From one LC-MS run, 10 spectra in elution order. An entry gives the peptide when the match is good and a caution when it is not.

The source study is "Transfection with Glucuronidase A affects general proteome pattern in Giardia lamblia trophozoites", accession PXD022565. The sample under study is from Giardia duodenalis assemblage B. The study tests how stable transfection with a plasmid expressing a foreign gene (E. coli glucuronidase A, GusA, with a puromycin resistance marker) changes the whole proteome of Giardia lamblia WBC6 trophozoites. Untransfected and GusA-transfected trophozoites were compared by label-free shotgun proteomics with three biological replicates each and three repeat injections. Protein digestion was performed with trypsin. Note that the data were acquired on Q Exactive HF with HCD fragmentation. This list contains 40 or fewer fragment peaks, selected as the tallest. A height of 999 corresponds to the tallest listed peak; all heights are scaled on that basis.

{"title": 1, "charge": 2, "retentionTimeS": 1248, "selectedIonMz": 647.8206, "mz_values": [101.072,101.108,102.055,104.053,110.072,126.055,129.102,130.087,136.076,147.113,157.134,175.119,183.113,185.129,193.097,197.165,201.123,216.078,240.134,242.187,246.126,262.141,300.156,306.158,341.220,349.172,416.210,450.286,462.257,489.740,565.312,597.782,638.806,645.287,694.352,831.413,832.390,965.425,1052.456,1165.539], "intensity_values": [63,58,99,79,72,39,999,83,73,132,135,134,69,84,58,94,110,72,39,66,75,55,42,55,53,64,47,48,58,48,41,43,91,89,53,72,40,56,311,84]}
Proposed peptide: KISGMEGELSDK as its M+1 isotope (confidence 0.99)
Share of listed intensity explained: 58%
Assigned peaks: 101.11 (a1), 102.06 (imm(E)), 104.05 (imm(M)), 129.10 (y1-H2O), 130.09 (y1-NH3), 147.11 (y1), 242.19 (b2), 262.14 (y2), 300.16 (internal-GEL), 349.17 (y3), 462.26 (y4), 638.81 (precursor-NH3 2+), 832.39 (b8), 965.43 (y9), 1052.46 (y10), 1165.54 (y11)

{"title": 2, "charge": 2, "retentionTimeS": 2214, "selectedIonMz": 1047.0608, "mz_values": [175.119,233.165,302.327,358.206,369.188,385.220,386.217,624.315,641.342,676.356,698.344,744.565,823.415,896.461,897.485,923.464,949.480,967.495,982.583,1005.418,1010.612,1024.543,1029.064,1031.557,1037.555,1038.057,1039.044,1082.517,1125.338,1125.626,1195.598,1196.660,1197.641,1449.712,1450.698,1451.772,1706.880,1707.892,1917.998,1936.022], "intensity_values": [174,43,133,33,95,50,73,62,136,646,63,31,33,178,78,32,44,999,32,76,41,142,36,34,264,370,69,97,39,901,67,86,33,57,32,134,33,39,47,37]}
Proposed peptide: IAQSLIDRLDAPSAPGTPNR as its M+1 isotope (confidence 0.90)
Share of listed intensity explained: 82%
Assigned peaks: 175.12 (y1), 369.19 (y3-NH3), 385.22 (internal-IDR), 386.22 (y3), 624.32 (y6-NH3), 641.34 (y6), 676.36 (y13 2+), 896.46 (y9), 949.48 (y10-H2O), 967.50 (y10), 1010.61 (b9), 1037.56 (precursor-H2O 2+), 1038.06 (precursor-NH3 2+), 1082.52 (y11), 1125.63 (b10), 1195.60 (y12), 1196.66 (b11), 1449.71 (y14-NH3), 1451.77 (b14), 1706.88 (b17), 1707.89 (b17 iso1), 1918.00 (b19)

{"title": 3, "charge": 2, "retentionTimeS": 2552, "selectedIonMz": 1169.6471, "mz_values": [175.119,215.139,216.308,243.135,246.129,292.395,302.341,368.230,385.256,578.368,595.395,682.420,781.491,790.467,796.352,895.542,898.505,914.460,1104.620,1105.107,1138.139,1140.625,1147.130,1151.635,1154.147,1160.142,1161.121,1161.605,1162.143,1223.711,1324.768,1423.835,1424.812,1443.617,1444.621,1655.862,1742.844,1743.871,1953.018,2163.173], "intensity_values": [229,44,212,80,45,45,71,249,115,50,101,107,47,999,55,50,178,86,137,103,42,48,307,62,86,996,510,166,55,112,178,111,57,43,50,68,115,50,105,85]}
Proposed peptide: EIVAETDRVTGGTLNVSPLPIR as its M+1 isotope (confidence 0.99)
Share of listed intensity explained: 66%
Assigned peaks: 175.12 (y1), 215.14 (a2), 243.14 (b2), 368.23 (y3-NH3), 385.26 (y3), 578.37 (y5-NH3), 595.40 (y5), 682.42 (y6), 781.49 (y7), 790.47 (y15 2+), 895.54 (y8), 898.51 (y17 2+), 914.46 (b8), 1104.62 (y21 2+), 1160.14 (precursor-H2O 2+), 1223.71 (y12), 1324.77 (y13), 1423.84 (y14), 1655.86 (b16), 1953.02 (b19), 2163.17 (b21)

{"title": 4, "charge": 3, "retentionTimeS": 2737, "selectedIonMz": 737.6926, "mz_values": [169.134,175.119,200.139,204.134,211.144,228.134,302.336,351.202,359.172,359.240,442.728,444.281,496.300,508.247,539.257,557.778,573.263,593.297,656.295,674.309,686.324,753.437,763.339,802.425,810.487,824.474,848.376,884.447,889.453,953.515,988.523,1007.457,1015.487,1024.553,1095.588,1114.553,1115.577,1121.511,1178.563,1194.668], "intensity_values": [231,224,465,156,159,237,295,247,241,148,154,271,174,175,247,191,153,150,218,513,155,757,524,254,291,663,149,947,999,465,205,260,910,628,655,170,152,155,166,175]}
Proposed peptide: KWDFDAPFNTVSGGSHIFGK as its M+1 isotope (confidence 0.90)
Share of listed intensity explained: 24%
Assigned peaks: 204.13 (y2), 351.20 (y3), 359.17 (internal-PFN), 593.30 (y12-H2O 2+), 763.34 (b6), 802.43 (y8), 889.45 (y9), 988.52 (y10), 1007.46 (b8), 1121.51 (b9)

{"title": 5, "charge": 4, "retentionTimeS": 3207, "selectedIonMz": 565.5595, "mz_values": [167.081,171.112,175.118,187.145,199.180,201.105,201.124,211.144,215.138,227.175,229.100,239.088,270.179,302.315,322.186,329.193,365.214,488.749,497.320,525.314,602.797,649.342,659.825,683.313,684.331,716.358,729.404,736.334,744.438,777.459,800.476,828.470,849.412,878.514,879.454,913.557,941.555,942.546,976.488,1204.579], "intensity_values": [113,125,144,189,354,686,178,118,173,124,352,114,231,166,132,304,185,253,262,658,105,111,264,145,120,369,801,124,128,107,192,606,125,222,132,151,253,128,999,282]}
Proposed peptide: RTAPVFGVIIPMPTEFHAFK as its M+1 isotope (confidence 0.90)
Share of listed intensity explained: 70%
Assigned peaks: 199.18 (internal-II-CO), 201.11 (internal-PM-CO), 211.14 (internal-IP), 227.18 (internal-II), 229.10 (internal-PM), 270.18 (internal-GVI), 329.19 (b3), 365.21 (y3), 488.75 (y8 2+), 497.32 (a5), 525.31 (b5), 602.80 (y10 2+), 649.34 (y5), 683.31 (internal-PTEFHA), 729.40 (b7), 800.48 (a8), 828.47 (b8), 913.56 (a9), 941.56 (b9), 976.49 (y8), 1204.58 (y10)

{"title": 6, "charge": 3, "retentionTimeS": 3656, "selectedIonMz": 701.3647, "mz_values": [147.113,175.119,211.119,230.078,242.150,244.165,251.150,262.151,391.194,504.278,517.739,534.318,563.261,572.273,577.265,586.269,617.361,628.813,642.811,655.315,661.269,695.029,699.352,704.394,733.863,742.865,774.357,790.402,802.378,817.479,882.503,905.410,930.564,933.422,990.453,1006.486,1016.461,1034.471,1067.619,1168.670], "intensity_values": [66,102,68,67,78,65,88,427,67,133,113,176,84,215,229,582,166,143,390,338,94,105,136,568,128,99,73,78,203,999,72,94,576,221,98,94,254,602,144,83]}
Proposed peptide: RAPQSDFMTHLLSLLESR as its M+1 isotope (confidence 0.99)
Share of listed intensity explained: 85%
Assigned peaks: 175.12 (y1), 211.12 (b2-NH3), 251.15 (internal-HL), 262.15 (y2), 391.19 (y3), 504.28 (y4), 517.74 (b9 2+), 534.32 (y9 2+), 577.27 (b10-H2O 2+), 586.27 (b10 2+), 617.36 (y5), 642.81 (b11 2+), 655.32 (b6), 695.03 (precursor-H2O 3+), 699.35 (b12 2+), 704.39 (y6), 733.86 (b13-H2O 2+), 742.87 (b13 2+), 790.40 (b14-H2O 2+), 802.38 (b7), 817.48 (y7), 930.56 (y8), 933.42 (b8), 1016.46 (b9-H2O), 1034.47 (b9), 1067.62 (y9), 1168.67 (y10)

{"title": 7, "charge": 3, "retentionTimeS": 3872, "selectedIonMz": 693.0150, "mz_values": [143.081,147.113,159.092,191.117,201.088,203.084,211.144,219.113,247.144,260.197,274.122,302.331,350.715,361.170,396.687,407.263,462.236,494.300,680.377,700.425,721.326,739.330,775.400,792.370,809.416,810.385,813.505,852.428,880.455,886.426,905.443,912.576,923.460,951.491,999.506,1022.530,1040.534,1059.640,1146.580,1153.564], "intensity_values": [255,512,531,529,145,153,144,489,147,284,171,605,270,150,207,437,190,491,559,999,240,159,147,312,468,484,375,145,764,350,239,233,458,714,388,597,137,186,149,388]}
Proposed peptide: FAAGAGYTALMAAAEWSFIK as its M+1 isotope (confidence 0.99)
Share of listed intensity explained: 66%
Assigned peaks: 143.08 (internal-AA), 147.11 (y1), 159.09 (imm(W)), 191.12 (a2), 201.09 (internal-AE), 203.08 (internal-MA), 219.11 (b2), 260.20 (y2), 274.12 (internal-MAA), 407.26 (y3), 494.30 (y4), 680.38 (y5), 721.33 (b8-H2O), 739.33 (b8), 792.37 (b9-H2O), 809.42 (y6), 810.39 (b9), 880.46 (y7), 905.44 (b10-H2O), 923.46 (b10), 951.49 (y8), 1022.53 (y9), 1153.56 (y10)

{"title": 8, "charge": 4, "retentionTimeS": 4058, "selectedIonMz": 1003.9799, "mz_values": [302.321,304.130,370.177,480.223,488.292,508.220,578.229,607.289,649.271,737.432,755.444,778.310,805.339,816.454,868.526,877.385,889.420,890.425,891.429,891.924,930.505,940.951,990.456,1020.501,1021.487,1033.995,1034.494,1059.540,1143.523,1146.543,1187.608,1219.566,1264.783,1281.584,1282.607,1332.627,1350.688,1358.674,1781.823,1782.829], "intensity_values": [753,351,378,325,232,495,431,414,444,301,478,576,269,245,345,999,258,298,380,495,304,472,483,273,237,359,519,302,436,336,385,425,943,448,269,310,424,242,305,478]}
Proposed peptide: YSAWVGGSVLGSLATFESMWVSSQEYQENGASIANRK as its M+3 isotope (confidence 0.50) / YSAWVGGSVLGSLATFESMWVSSQ[Deamidated]EYQENGASIANRK as its M+2 isotope (confidence 0.35)
Either deamidation, or the instrument picked a heavier isotope.
Assigned peaks (best match): 304.13 (b3-H2O), 480.22 (a4), 488.29 (y4), 508.22 (b4), 607.29 (b5), 816.45 (y8), 889.42 (b9-H2O), 890.43 (b9-H2O iso1), 891.43 (y16 2+), 891.92 (y16 2+ iso1), 930.51 (y9), 940.95 (y17 2+), 1020.50 (b10), 1034.00 (y18 2+), 1034.49 (y18 2+ iso1), 1059.54 (y10), 1146.54 (b12-H2O), 1187.61 (y11), 1350.69 (y12), 1781.82 (y16), 1782.83 (y16 iso1)

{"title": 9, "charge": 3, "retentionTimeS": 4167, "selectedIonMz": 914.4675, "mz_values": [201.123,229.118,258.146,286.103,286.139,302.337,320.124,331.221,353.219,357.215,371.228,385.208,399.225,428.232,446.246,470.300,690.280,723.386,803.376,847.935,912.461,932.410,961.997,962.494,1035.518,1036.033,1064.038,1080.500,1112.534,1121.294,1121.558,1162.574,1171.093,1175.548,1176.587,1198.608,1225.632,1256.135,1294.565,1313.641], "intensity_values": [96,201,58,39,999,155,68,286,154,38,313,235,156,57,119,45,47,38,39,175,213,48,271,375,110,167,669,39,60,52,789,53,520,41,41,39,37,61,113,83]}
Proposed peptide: IDGLVDGFVESYLALVESTVADDRR as its M+2 isotope (confidence 0.99)
Share of listed intensity explained: 84%
Assigned peaks: 201.12 (a2), 229.12 (b2), 258.15 (a3), 286.14 (b3), 320.12 (internal-DGF), 331.22 (y2), 371.23 (a4), 385.21 (internal-DGLV), 399.23 (b4), 428.23 (y3-H2O), 446.25 (y3), 847.94 (y15 2+), 912.46 (y16 2+), 962.00 (y17 2+), 962.49 (y17 2+ iso1), 1035.52 (y18 2+), 1064.04 (y19 2+), 1112.53 (y20-H2O 2+), 1121.56 (y20 2+), 1162.57 (y21-NH3 2+), 1171.09 (y21 2+), 1256.14 (y23 2+), 1313.64 (y24 2+)

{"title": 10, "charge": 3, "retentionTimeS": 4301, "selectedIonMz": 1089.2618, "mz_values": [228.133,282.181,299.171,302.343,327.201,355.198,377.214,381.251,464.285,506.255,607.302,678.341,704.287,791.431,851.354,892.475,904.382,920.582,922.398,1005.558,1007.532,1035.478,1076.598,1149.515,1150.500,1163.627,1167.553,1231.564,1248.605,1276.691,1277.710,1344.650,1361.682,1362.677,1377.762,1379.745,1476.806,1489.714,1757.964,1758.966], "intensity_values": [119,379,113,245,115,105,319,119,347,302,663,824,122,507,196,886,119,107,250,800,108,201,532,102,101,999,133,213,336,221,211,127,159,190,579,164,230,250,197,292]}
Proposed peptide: GGEISEMFALNVIQP[Oxidation]ALVTISAITLATETTR as its M+3 isotope (confidence 0.90)
Share of listed intensity explained: 80%
Assigned peaks: 228.13 (internal-LN), 299.17 (internal-ALN), 327.20 (internal-LNV), 355.20 (internal-IQP[Oxidation]), 377.21 (y3), 506.26 (y4), 607.30 (y5), 678.34 (y6), 704.29 (b7), 791.43 (y7), 851.35 (b8), 892.48 (y8), 904.38 (b9-H2O), 922.40 (b9), 1005.56 (y9), 1035.48 (b10), 1076.60 (y10), 1149.52 (b11), 1163.63 (y11), 1231.56 (b12-NH3), 1248.61 (b12), 1276.69 (y12), 1344.65 (b13-NH3), 1361.68 (b13), 1362.68 (b13 iso1), 1377.76 (y13), 1476.81 (y14), 1489.71 (b14)